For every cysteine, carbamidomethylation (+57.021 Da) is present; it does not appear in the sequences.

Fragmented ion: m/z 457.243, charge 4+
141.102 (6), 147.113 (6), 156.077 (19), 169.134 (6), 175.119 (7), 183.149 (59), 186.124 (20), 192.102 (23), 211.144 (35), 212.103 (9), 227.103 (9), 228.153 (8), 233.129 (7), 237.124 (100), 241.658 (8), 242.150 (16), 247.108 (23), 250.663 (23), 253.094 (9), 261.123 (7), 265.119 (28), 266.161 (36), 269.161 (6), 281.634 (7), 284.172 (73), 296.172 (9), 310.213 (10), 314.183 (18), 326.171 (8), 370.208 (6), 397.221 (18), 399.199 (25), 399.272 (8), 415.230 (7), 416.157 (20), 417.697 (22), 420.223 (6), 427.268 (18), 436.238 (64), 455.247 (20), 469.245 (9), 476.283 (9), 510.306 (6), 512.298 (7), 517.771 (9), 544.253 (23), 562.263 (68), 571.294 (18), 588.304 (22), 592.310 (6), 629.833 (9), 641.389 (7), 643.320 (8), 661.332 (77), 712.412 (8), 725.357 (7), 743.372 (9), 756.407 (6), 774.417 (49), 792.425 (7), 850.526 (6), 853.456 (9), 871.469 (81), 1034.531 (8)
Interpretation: GKQLTYTYPLVYDHK
Estimated confidence: 99%
Other possibilities: none close
Modified residues: none; Molecular formula: C86H128N20O24; Theoretical neutral mass: 1824.9410 Da; Share of listed intensity explained: 77%; Protein match: Deoxyribonuclease-2-alpha (Dnase2, P56542); Location: 173-187; Precursor neutral mass: 1824.943 Da; Order not shown by the fragments: G1-K2, T5-T7
Annotation: [(237.12, "internal-TY-CO"), (871.47, "y7"), (661.33, "y5"), (284.17, "y2"), (562.26, "y4"), (436.24, "y7^2"), (183.15, "internal-PL-CO"), (774.42, "y6"), (266.16, "y2-H2O"), (211.14, "internal-PL"), (265.12, "internal-TY"), (399.20, "y3"), (247.11, "internal-TY-H2O"), (544.25, "y4-H2O"), (588.30, "internal-PLVYD"), (416.16, "internal-YDH"), (186.12, "b2"), (314.18, "b3"), (427.27, "b4"), (242.15, "internal-QL"), (310.21, "internal-PLV"), (253.09, "internal-DH"), (296.17, "b3-H2O"), (517.77, "y8^2"), (853.46, "y7-H2O"), (469.25, "b8-H2O^2"), (1034.53, "y8"), (643.32, "y5-H2O"), (399.27, "a4"), (233.13, "internal-YP-CO"), (261.12, "internal-YP"), (281.63, "y4^2"), (792.43, "b7"), (147.11, "y1"), (510.31, "b5-H2O"), (756.41, "y6-H2O")]

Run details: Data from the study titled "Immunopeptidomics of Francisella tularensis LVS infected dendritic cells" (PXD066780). A protease was not used on the sample before the peptides were measured. Run on Q Exactive.